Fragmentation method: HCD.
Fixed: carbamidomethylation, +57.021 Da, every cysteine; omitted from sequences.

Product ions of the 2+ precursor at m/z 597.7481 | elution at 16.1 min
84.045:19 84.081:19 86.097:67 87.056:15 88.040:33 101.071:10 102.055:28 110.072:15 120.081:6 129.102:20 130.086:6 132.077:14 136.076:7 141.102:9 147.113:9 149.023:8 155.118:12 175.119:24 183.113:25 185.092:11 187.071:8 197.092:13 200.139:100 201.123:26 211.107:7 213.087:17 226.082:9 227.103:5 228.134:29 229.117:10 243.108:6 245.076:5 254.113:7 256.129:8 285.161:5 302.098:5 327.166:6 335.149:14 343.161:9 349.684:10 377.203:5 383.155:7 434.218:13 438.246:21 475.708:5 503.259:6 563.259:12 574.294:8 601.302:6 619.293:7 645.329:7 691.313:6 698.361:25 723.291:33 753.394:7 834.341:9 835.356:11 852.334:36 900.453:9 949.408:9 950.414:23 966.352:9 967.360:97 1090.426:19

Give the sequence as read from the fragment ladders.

The precursor ion (m/z 597.7481, charge 2+) has a neutral mass of 1193.482 Da.

y series (read from the C-terminus; start 19.018, water plus a proton):
y1 175.119: +156.101 = R
y2 335.149: +160.030 = C(+57.02)
y3 434.218: +99.069 = V
y4 563.259: +129.041 = E
y5 723.291: +160.032 = C(+57.02)
y6 852.334: +129.043 = E
y7 967.360: +115.026 = D
Step from the last y ion to MH+: 227.13 = possibly A + R, or L/I + N, or Q + V (order not shown)

b ladder from the N-terminus, baseline proton = 1.007:
b2 228.134: +227.127 = possibly A + R, or L/I + N, or Q + V (order not shown)
b3 343.161: +115.027 = D

Partial sequence: (227.127 Da)DECEVCR.

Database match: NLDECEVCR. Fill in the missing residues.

The gap of 227.127 is NL, calculated 227.127.
Total: 1193.481 Da calculated, 1193.482 Da from the precursor.

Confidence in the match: very high, 99%
Interpreted peaks:
- 84.045: Imm-E-H2O
- 86.097: Imm-L/I
- 87.056: a1
- 88.040: Imm-D
- 102.055: Imm-E
- 175.119: y1
- 200.139: a2
- 201.123: int. LD-CO
- 211.107: b2-NH3
- 228.134: b2
- 229.117: int. LD
- 245.076: int. DE
- 335.149: y2
- 343.161: b3
- 434.218: y3
- 563.259: y4
- 723.291: y5
- 852.334: y6
- 967.360: y7